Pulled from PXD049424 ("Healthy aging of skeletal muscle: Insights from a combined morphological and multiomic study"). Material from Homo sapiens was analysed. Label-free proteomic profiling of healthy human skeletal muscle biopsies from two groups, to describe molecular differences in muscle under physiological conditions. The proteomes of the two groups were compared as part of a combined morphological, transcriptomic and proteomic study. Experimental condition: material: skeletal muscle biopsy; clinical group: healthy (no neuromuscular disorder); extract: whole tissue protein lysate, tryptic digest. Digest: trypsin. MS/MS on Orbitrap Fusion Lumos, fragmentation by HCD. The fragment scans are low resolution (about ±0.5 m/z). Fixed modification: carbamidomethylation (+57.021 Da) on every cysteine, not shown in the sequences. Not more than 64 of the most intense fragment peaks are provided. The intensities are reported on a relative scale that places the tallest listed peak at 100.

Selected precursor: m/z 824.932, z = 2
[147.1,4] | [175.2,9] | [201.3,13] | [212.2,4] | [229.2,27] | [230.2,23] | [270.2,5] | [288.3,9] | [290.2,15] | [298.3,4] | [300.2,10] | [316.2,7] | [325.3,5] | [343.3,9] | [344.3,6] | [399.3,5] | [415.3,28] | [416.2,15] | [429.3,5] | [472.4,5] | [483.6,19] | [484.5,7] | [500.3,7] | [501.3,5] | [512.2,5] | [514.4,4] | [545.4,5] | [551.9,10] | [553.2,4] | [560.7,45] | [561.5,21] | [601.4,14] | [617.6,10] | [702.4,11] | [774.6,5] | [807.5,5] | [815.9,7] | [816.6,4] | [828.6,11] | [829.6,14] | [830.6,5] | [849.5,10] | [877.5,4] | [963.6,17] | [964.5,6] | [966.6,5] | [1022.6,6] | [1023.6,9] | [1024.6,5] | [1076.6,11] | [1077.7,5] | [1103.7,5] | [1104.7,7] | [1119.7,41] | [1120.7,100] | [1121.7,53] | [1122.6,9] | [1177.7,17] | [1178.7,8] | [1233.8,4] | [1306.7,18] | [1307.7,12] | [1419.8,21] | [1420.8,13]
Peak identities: y1 +R = 175.2, y2 +D = 290.2, y5 +PVD = 601.4, y6 +T = 702.4, y7 +F = 849.5, y8 +N = 963.6, y9 +L = 1076.6, y10 +T = 1177.7, y11 +E = 1306.7, y12 +I = 1419.8, y13^2 +K = 774.6, b2 +TK = 230.2, b3 +I = 343.3, b4 +E = 472.4, b2-H2O = 212.2, b3-H2O = 325.3, a5 = 545.4, y8 isotope = 964.5, y9 isotope = 1077.7, y10 isotope = 1178.7, y11 isotope = 1307.7, y12 isotope = 1420.8
Rank 1: TKIETLNFTPVDDR 0.99
Modifications: none | Bond coverage: 11 of 13 | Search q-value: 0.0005 | Observed mass: 1647.849 Da